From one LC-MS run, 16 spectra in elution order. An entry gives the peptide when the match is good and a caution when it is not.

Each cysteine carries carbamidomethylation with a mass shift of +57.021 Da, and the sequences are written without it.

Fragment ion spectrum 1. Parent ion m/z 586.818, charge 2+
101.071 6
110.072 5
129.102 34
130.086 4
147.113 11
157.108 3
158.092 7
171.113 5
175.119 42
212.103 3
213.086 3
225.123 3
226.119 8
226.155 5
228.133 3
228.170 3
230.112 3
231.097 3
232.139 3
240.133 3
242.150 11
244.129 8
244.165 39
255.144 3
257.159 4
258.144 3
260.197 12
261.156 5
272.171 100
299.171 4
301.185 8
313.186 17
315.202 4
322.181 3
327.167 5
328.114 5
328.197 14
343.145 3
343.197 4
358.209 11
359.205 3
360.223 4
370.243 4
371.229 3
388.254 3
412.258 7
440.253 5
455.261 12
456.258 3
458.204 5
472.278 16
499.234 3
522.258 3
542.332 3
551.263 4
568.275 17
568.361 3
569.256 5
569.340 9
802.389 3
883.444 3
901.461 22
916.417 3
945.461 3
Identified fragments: 157.108 is y1-H2O, 158.092 is y1-NH3, 175.119 is y1, 228.170 is b2, 255.144 is y2-NH3, 272.171 is y2, 315.202 is a3, 343.197 is b3, 883.444 is b8-H2O, 901.461 is b8, 945.461 is y8
Rank 1: VKDKVESDPR (0.90)
Source protein: Transcription elongation regulator 1 (TCERG1, O14776) | Species: Homo sapiens | Stretches of unproven order: V1-K2, K4-D8

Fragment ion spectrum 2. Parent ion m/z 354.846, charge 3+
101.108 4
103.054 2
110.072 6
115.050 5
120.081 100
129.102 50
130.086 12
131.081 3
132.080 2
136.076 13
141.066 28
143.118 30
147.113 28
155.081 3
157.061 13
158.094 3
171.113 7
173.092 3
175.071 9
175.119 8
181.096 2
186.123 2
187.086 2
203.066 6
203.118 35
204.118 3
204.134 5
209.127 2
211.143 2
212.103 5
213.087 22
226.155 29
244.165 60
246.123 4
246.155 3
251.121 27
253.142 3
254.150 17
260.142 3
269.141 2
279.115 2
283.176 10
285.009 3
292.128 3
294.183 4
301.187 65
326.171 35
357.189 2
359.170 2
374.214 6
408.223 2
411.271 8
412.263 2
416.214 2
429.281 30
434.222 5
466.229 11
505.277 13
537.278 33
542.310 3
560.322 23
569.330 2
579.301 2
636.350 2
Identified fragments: 101.108 is a1, 129.102 is y1-H2O, 130.086 is y1-NH3, 147.113 is y1, 253.142 is y4^2, 301.187 is a3, 359.170 is y6-NH3^2, 505.277 is y4
Rank 1: KAEDNVCVK (0.40); alternatively GGGDRGGFGPGK at M+1 (0.05)

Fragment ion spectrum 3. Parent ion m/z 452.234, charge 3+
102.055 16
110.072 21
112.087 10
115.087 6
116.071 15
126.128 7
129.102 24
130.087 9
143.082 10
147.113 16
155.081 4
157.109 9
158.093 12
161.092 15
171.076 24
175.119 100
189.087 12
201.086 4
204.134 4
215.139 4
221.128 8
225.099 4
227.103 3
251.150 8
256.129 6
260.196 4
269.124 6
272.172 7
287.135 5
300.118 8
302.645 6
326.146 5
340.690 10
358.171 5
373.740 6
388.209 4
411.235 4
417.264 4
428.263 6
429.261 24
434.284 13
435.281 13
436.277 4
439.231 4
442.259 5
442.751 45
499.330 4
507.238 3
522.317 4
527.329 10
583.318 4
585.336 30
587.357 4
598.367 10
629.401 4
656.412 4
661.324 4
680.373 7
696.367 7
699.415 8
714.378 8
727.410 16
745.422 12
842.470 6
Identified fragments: 102.055 is Imm-E, 110.072 is Imm-H, 129.102 is y1-H2O, 130.087 is y1-NH3, 147.113 is y1, 204.134 is y2, 251.150 is b2, 302.645 is b5^2, 340.690 is y6^2, 388.209 is b3, 583.318 is y5, 680.373 is y6
Rank 1: LHHSEAPELHGK (0.90)
Source protein: Mixed lineage kinase domain-like protein (MLKL, Q8NB16) | Species: Homo sapiens | Stretches of unproven order: L1-H2, S4-E5, E8-H10

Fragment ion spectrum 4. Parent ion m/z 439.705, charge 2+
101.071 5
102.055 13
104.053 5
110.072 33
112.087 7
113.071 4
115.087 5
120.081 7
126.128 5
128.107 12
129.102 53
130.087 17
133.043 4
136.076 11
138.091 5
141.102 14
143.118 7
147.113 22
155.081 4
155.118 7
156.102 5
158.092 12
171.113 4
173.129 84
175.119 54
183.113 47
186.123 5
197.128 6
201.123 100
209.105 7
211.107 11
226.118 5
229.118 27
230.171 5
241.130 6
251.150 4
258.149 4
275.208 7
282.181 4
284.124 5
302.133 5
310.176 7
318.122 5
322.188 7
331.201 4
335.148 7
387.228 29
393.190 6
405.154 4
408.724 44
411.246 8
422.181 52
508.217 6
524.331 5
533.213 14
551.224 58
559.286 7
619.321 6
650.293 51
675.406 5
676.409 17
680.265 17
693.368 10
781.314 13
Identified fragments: 102.055 is a1, 112.087 is Imm-R-NH3, 133.043 is Imm-C(cam), 158.092 is y1-NH3, 175.119 is y1, 201.123 is a2, 211.107 is b2-H2O, 229.118 is b2, 310.176 is b3-H2O, 318.122 is y2-NH3, 335.148 is y2, 405.154 is y3-NH3, 422.181 is y3, 533.213 is y4-H2O, 551.224 is y4, 650.293 is y5
Rank 1: EVVESCR (0.99)
Source protein: UDP-glucose 6-dehydrogenase (UGDH, O60701) | Species: Homo sapiens | Stretches of unproven order: E1-V2
Likely also present: VTGDDSMR, 2+, precursor 440.69. Ions: 393.190 is y3, 508.217 is y4, 680.265 is y6, 781.314 is y7

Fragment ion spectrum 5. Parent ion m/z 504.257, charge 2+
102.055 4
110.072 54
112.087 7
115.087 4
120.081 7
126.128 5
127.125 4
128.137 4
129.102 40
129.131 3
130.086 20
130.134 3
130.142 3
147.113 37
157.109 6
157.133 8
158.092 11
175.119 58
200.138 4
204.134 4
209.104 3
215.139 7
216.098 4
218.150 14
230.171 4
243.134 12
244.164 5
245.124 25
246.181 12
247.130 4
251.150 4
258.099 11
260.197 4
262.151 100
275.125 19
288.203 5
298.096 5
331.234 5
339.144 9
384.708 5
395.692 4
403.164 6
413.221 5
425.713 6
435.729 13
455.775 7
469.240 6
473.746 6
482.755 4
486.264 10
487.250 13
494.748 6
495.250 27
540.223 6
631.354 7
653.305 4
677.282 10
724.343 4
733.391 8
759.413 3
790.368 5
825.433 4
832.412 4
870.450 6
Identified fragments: 102.055 is Imm-E, 110.072 is Imm-H, 129.102 is y1-H2O, 130.086 is y1-NH3, 147.113 is y1, 200.138 is y2-H2O, 218.150 is y2, 247.130 is a2, 275.125 is b2, 331.234 is y3, 339.144 is b5^2, 403.164 is CLE internal, 435.729 is y7^2, 495.250 is precursor-H2O^2, 540.223 is HCLE internal, 677.282 is b5, 733.391 is y6, 790.368 is b6, 870.450 is y7
Rank 1: HHCLELAK (0.99)
Source protein: Nuclear pore complex protein Nup107 (NUP107, P57740) | Species: Homo sapiens | Stretches of unproven order: C3-E5

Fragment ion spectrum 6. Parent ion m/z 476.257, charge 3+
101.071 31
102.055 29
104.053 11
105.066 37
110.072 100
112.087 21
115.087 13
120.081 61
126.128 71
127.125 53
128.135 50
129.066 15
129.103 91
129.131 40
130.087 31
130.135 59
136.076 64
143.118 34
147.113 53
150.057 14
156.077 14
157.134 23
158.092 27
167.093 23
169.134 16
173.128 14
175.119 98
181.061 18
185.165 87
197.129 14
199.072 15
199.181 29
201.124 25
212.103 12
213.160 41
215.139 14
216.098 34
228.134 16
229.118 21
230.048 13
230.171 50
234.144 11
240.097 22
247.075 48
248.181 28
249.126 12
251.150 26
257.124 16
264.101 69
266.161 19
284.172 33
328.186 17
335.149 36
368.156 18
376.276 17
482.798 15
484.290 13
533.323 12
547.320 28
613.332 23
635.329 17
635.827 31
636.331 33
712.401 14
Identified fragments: 101.071 is a1, 110.072 is Imm-H, 112.087 is Imm-R-NH3, 136.076 is Imm-Y, 158.092 is y1-NH3, 175.119 is y1, 240.097 is b2-NH3, 257.124 is b2, 368.156 is b3-NH3
Rank 1: QQQQVHQVYIR (0.55); alternatively TFSSRSYLTVHK at M+1 (0.10)

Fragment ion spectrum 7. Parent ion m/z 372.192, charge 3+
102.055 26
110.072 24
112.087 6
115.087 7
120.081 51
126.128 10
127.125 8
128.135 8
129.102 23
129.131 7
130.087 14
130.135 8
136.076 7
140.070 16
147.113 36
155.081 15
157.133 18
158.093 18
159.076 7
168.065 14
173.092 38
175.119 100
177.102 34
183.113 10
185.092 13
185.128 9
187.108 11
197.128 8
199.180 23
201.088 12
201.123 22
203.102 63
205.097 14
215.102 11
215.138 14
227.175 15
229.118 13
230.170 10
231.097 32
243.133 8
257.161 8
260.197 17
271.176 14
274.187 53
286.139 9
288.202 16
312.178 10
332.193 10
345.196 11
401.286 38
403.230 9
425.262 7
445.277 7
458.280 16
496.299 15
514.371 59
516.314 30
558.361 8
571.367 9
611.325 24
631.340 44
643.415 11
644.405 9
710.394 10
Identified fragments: 102.055 is Imm-E, 110.072 is Imm-H, 112.087 is Imm-R-NH3, 120.081 is Imm-F, 158.093 is y1-NH3, 173.092 is a2, 175.119 is y1, 201.088 is b2, 286.139 is VDA internal, 312.178 is y2, 425.262 is y3, 496.299 is y4, 611.325 is y5, 710.394 is y6
Rank 1: AEGFVDALHR (0.99)
Source protein: Far upstream element-binding protein 3 (FUBP3, Q96I24) | Species: Homo sapiens | Stretches of unproven order: A1-E2, G3-F4

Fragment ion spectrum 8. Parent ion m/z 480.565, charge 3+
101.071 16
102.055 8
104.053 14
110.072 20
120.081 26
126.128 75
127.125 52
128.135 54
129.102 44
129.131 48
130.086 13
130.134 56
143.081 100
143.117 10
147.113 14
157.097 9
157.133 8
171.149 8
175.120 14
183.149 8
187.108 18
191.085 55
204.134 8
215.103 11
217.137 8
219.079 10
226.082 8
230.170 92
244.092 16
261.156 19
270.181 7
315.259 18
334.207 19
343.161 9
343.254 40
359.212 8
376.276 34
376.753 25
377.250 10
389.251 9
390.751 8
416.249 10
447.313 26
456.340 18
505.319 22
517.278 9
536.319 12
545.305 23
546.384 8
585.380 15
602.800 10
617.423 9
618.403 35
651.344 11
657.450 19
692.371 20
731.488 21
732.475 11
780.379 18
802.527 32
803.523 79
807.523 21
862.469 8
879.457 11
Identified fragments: 101.071 is Imm-Q, 102.055 is Imm-E, 104.053 is Imm-M, 120.081 is Imm-F, 129.102 is y1-H2O, 130.086 is y1-NH3, 147.113 is y1, 191.085 is a2, 219.079 is b2, 261.156 is y2, 389.251 is y3, 536.319 is y4, 602.800 is y10-NH3^2, 651.344 is y5, 879.457 is y7
Rank 1: SMQDVVEDFKNK (0.90)
Source protein: Keratin, type II cytoskeletal 7 (KRT7, P08729) | Species: Homo sapiens | Stretches of unproven order: S1-M2, Q3-V5, V6-E7

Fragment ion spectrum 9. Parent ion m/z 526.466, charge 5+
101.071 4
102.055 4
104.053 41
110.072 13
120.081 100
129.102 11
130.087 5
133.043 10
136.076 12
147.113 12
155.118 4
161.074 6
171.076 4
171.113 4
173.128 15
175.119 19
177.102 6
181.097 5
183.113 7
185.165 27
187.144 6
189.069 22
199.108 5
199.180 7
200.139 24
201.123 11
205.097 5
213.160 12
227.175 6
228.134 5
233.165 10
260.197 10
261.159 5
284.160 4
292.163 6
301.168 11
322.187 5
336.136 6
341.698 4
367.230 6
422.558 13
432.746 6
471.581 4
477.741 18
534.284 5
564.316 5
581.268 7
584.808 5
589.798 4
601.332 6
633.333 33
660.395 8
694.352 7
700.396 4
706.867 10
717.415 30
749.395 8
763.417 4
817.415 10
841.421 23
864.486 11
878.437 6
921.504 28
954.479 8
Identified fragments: 102.055 is Imm-E, 110.072 is Imm-H, 120.081 is Imm-F, 133.043 is Imm-C(cam), 136.076 is Imm-Y, 175.119 is y1, 200.139 is a2, 228.134 is b2, 422.558 is y11^3, 471.581 is y12^3, 477.741 is y8^2, 534.284 is y9^2, 584.808 is y10^2, 633.333 is y11^2, 706.867 is y12^2, 763.417 is y13^2, 817.415 is y7, 954.479 is y8
Rank 1: NLYHNLCTSLFPTIHGNDEVKR (0.90)
Source protein: DNA replication licensing factor MCM6 (MCM6, Q14566) | Species: Homo sapiens | Stretches of unproven order: N1-L2, Y3-S9, G16-K21

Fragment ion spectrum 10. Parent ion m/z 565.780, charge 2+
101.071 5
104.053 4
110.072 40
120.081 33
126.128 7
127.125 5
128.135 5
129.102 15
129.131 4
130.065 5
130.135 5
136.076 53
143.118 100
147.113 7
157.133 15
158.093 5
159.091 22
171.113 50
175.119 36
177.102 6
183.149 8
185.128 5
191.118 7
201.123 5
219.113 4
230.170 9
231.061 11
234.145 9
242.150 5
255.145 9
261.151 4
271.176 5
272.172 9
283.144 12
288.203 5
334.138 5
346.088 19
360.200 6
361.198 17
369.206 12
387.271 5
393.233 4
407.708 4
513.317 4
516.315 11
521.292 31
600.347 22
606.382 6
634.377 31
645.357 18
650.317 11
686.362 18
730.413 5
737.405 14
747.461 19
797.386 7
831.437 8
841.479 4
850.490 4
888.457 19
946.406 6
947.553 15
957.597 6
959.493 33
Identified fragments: 104.053 is Imm-M, 120.081 is Imm-F, 129.102 is y1-H2O, 136.076 is Imm-Y, 143.118 is a2, 147.113 is y1, 171.113 is b2, 234.145 is y2, 334.138 is FAD internal, 650.317 is y6, 797.386 is y7
Rank 1: GIYFADMVSK (0.99)
Source protein: Poly [ADP-ribose] polymerase 1 (PARP1, P09874) | Species: Homo sapiens | Stretches of unproven order: G1-I2, A5-V8
Likely also present: AVAGWEEVLR, 2+, precursor 565.30. Ions: 175.119 is y1, 242.150 is b3, 288.203 is y2, 387.271 is y3, 516.315 is y4, 645.357 is y5, 831.437 is y6, 888.457 is y7, 959.493 is y8

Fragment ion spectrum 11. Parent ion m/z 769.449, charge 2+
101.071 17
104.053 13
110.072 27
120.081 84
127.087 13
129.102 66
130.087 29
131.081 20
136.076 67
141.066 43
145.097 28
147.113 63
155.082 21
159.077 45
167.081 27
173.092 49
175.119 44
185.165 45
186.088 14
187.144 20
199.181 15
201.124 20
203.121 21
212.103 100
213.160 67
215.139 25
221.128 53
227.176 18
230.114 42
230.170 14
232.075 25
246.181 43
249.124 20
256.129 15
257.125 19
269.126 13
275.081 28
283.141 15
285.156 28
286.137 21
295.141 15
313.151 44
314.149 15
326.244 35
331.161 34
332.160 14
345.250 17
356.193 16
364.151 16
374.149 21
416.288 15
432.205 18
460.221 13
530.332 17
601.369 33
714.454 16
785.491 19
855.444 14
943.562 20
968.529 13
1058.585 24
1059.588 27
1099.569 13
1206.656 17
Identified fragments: 101.071 is Imm-Q, 104.053 is Imm-M, 110.072 is Imm-H, 175.119 is y1, 185.165 is a2, 213.160 is b2, 326.244 is b3, 855.444 is y7, 968.529 is y8, 1099.569 is y9
Rank 1: VIILMLTNQTVHR (0.90)
Source protein: Nuclear pore complex protein Nup160 (NUP160, Q12769) | Species: Homo sapiens | Stretches of unproven order: V1-I2, T7-H12
Likely also present: GTATFDGTAIANAVVK, 2+, precursor 768.41. Ions: 147.113 is y1, 159.077 is b2, 230.114 is b3, 246.181 is y2, 331.161 is b4, 345.250 is y3, 416.288 is y4, 530.332 is y5, 601.369 is y6, 714.454 is y7, 785.491 is y8, 943.562 is y10, 1058.585 is y11

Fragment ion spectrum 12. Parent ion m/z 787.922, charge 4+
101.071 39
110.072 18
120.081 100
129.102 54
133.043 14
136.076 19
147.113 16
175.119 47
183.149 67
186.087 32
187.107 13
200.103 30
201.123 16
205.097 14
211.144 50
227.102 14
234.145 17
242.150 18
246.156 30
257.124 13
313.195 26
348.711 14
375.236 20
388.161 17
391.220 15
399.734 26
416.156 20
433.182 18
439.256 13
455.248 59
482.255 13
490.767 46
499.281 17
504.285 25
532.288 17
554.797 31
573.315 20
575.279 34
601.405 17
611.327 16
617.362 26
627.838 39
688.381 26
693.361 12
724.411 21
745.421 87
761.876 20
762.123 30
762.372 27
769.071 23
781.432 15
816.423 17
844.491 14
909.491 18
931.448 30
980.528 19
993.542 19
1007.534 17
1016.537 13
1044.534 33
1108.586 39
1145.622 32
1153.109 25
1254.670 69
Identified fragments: 120.081 is Imm-F, 175.119 is y1, 242.150 is GAL internal, 375.236 is y3, 439.256 is PEVL internal, 617.362 is y5, 745.421 is y7, 769.071 is b22^3, 844.491 is y8, 993.542 is b19^2, 1007.534 is y29^3, 1016.537 is y10, 1153.109 is b22^2
Rank 1: KPEVLRPETPRPVDIGSGGFGDVGALESLR (0.90)
Source protein: Caspase-9 (CASP9, P55211) | Species: Homo sapiens | Stretches of unproven order: P2-G19, G21-D22, G24-A25, L26-E27, S28-L29

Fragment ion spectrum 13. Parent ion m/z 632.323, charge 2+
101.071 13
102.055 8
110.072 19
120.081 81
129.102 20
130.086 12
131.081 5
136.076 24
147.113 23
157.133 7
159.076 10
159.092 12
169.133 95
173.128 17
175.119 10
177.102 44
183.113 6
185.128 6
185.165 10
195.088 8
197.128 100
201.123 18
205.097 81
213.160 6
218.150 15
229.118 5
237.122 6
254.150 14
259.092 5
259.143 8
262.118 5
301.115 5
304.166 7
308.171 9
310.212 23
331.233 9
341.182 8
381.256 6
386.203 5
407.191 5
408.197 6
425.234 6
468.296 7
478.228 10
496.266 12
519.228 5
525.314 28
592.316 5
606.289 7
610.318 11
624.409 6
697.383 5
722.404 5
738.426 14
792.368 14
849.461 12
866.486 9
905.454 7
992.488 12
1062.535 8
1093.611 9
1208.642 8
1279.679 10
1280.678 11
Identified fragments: 101.071 is Imm-Q, 102.055 is Imm-E, 129.102 is y1-H2O, 130.086 is y1-NH3, 131.081 is a2, 147.113 is y1, 159.076 is b2, 159.092 is Imm-W, 254.150 is b3-H2O, 341.182 is b4-H2O, 407.191 is y3, 478.228 is y4, 606.289 is y5, 792.368 is y6, 905.454 is y7, 992.488 is y8
Rank 1: ASLSLWQAMEK (0.90)
Source protein: Epiplakin (EPPK1, P58107) | Species: Homo sapiens | Stretches of unproven order: A1-S2, M9-E10
Likely also present: FGVPVIADGGIQNVGHIAK, 3+, precursor 631.35. Ions: 205.097 is b2, 218.150 is y2, 304.166 is b3, 331.233 is y3, 525.314 is y5, 738.426 is y7, 866.486 is y8, 1093.611 is y11, 1208.642 is y12, 1279.679 is y13

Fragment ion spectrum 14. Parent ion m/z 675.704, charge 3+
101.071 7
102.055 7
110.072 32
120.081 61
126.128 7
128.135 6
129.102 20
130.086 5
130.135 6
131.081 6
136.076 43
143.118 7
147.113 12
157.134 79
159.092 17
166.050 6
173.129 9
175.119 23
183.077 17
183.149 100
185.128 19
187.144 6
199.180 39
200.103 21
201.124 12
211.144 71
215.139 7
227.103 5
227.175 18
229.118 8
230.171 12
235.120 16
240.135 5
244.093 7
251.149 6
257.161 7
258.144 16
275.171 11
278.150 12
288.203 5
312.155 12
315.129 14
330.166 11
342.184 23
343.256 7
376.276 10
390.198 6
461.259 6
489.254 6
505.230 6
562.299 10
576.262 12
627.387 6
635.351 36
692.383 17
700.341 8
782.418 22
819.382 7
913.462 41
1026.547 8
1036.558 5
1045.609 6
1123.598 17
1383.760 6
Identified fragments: 101.071 is Imm-Q, 110.072 is Imm-H, 120.081 is Imm-F, 175.119 is y1, 183.077 is b2-NH3, 200.103 is b2, 312.155 is DIT-H2O internal, 315.129 is b3, 330.166 is DIT internal, 692.383 is y12^2, 1036.558 is y9, 1383.760 is y12
Rank 1: AQDITLPHLCSVLLAFAR (0.90)
Source protein: FAST kinase domain-containing protein 4 (TBRG4, Q969Z0) | Species: Homo sapiens | Stretches of unproven order: A1-Q2, I4-L6, P7-L9, C10-A17

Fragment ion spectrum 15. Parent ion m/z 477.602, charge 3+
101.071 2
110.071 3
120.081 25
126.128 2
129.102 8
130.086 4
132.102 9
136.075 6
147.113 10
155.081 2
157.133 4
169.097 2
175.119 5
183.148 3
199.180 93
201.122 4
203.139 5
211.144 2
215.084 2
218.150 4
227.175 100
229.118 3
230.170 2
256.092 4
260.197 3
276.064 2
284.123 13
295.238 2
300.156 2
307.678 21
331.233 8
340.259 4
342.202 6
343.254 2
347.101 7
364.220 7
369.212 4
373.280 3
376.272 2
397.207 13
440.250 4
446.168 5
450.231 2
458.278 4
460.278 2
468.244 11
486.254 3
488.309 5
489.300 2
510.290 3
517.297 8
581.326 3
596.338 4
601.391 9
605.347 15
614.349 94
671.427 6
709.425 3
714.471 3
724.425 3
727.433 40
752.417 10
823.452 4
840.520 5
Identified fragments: 129.102 is y1-H2O, 130.086 is y1-NH3, 147.113 is y1, 260.197 is y2, 276.064 is b2, 347.101 is b3, 373.280 is y3, 446.168 is b4, 488.309 is y4, 601.391 is y5, 714.471 is y6
Rank 1: DCAVLSAIIDLIK (0.90)
Source protein: ATP-dependent DNA/RNA helicase DHX36 (DHX36, Q9H2U1) | Species: Homo sapiens | Stretches of unproven order: D1-C2, L5-A7

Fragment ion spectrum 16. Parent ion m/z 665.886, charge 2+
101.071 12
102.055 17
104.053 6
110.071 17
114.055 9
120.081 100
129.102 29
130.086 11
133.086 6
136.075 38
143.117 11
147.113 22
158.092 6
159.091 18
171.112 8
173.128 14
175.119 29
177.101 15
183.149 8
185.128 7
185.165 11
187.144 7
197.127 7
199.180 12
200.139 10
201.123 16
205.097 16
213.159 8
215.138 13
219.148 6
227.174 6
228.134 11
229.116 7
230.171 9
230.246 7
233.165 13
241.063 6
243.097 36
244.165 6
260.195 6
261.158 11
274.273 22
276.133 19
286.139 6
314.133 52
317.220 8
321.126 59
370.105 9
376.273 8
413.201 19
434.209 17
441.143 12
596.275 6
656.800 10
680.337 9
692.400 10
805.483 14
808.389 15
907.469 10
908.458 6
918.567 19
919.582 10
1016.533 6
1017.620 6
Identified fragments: 102.055 is Imm-E, 114.055 is b1, 120.081 is Imm-F, 129.102 is y1-H2O, 130.086 is y1-NH3, 147.113 is y1, 243.097 is b2, 260.195 is y2, 286.139 is a3, 314.133 is b3, 317.220 is y3, 413.201 is b4, 692.400 is y6, 805.483 is y7, 918.567 is y8, 1017.620 is y9
Rank 1: (ac)-AEAVLIDLFGLK (0.99)
Source protein: Purine nucleoside phosphorylase LACC1 (LACC1, Q8IV20) | Species: Homo sapiens | Stretches of unproven order: D7-F9

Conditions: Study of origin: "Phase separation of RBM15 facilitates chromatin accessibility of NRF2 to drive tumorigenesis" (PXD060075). The sample was obtained from Homo sapiens. Cell lysates immunoprecipitated with indicated antibodies, separated by SDS-PAGE, Coomassie stained, in-gel digested, analysed by nano-HPLC MS/MS on a Q Exactive. Sample conditions: extract: immunoprecipitate, in-gel digest. The enzyme used for digestion was trypsin. Fragmentation: HCD; instrument: Q Exactive.